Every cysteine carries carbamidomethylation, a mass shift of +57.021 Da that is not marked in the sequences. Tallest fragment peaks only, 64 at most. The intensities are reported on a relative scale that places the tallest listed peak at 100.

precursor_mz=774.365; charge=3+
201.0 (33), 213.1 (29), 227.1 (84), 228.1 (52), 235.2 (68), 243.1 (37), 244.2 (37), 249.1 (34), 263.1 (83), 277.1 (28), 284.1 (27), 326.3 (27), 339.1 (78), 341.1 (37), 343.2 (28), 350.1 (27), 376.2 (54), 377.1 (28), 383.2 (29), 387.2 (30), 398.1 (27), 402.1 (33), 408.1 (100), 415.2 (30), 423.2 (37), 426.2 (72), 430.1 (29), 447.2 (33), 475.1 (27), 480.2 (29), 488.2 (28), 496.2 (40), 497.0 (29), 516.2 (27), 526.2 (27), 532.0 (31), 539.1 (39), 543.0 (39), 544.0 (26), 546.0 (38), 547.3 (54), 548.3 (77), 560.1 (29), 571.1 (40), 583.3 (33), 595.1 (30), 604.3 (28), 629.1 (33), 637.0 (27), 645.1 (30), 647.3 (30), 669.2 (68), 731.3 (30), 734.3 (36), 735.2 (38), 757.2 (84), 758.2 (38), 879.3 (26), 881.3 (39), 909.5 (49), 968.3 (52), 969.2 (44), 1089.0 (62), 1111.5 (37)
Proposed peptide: DFLYIGMGNQDVSFSSLNGEK [strong]
Elemental formula: C102H153N25O35S | Calculated mass: 2320.0682 Da | Matched intensity: 17% | Bonds covered: 9 of 20 | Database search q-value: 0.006 | From protein: 4-deoxy-L-threo-5-hexosulose-uronate ketol-isomerase (kduI, P50843) | Residues: 100-120 | Taxon: Bacillus subtilis | Observed mass: 2320.073 Da
Fragment annotation: [(447.2, "y4"), (560.1, "y5"), (647.3, "y6"), (734.3, "y7"), (881.3, "y8"), (968.3, "y9"), (263.1, "b2"), (376.2, "b3"), (539.1, "b4"), (430.1, "y4-NH3"), (879.3, "b8-H2O")]

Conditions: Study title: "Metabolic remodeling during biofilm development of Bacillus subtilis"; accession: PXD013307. Species: Bacillus subtilis subsp. subtilis NCIB 3610 = ATCC 6051 = DSM 10. The sample: strain: NCIB 3610; material: pellicle biofilm cells; time: 28 h. Protein cleavage by trypsin. Fragmentation technique: HCD. MS2 resolution: low (0.5 m/z tolerance).